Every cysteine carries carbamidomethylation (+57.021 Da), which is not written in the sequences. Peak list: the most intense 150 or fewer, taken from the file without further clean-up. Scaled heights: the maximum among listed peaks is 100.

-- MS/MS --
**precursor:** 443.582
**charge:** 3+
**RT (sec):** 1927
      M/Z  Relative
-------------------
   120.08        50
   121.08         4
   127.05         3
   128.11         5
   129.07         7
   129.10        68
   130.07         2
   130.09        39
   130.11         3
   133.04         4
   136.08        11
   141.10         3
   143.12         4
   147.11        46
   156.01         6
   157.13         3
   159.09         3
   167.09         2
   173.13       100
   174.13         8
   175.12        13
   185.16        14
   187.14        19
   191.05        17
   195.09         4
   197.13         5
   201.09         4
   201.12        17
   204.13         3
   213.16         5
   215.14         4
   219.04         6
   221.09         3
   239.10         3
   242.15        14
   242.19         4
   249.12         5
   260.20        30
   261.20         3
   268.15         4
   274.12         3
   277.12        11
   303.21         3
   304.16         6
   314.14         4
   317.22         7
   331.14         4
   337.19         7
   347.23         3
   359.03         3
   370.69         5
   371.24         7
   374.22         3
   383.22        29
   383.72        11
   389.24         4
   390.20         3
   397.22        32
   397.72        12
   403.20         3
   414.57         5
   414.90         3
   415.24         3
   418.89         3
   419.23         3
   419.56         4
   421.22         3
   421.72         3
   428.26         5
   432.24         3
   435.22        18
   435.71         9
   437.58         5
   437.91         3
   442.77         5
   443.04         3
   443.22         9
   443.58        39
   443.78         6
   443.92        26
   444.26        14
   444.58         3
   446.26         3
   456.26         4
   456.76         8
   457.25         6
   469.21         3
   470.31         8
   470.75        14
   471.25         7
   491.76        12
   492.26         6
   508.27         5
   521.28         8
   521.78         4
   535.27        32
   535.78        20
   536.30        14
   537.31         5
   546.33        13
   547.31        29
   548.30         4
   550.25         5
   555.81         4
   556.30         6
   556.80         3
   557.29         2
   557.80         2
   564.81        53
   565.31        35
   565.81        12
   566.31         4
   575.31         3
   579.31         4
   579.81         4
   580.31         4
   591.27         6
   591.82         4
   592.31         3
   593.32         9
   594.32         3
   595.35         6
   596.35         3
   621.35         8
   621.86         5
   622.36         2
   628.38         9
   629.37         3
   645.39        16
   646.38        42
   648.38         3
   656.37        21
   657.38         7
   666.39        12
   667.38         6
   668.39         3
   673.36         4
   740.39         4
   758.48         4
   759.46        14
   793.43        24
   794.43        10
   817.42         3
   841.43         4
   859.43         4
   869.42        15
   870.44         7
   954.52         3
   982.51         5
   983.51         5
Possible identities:
  SIIRGEHFELK (0.99)
Molecular formula: C60H97N17O17
Bond coverage: 9 of 10
Termini: one end was not made by the enzyme
Assignments: {"120.08": "immonium F", "121.08": "immonium F 13C", "129.10": "y1-H2O", "130.09": "y1-NH3", "130.11": "y1-H2O 13C", "147.11": "y1", "173.13": "a2", "174.13": "a2 13C", "201.12": "b2", "242.19": "y2-H2O", "249.12": "internal FE-CO", "260.20": "y2", "261.20": "y2 13C", "277.12": "internal FE", "337.19": "y5++", "389.24": "y3", "390.20": "internal FEL", "397.22": "b7++", "397.72": "b7++ 13C", "414.57": "y10+++", "414.90": "y10+++ 13C", "415.24": "y10+++ 13C2", "421.22": "y7-H2O++", "421.72": "y7-H2O++ 13C", "437.58": "p-H2O+++", "437.91": "p-H2O+++ 13C", "443.58": "p+++", "443.92": "p+++ 13C", "456.26": "internal IRGE", "470.31": "b4", "470.75": "b8++", "471.25": "b8++ 13C", "508.27": "y8++", "535.27": "b9++", "535.78": "b9++ 13C", "555.81": "y9-H2O++", "556.30": "y9-NH3++", "556.80": "y9-NH3++ 13C", "564.81": "y9++", "565.31": "y9++ 13C", "565.81": "y9++ 13C2", "566.31": "y9++ 13C3", "591.82": "b10++", "621.35": "y10++", "621.86": "y10++ 13C", "622.36": "y10++ 13C2", "628.38": "a6", "656.37": "b6", "657.38": "b6 13C", "673.36": "y5", "793.43": "b7", "794.43": "b7 13C", "859.43": "y7"}

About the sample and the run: Species sampled: Dicentrarchus labrax. Experimental condition: material: blood serum. Proteins were proteolysed with trypsin. The experiment used Orbitrap Exploris 480 as its mass spectrometer.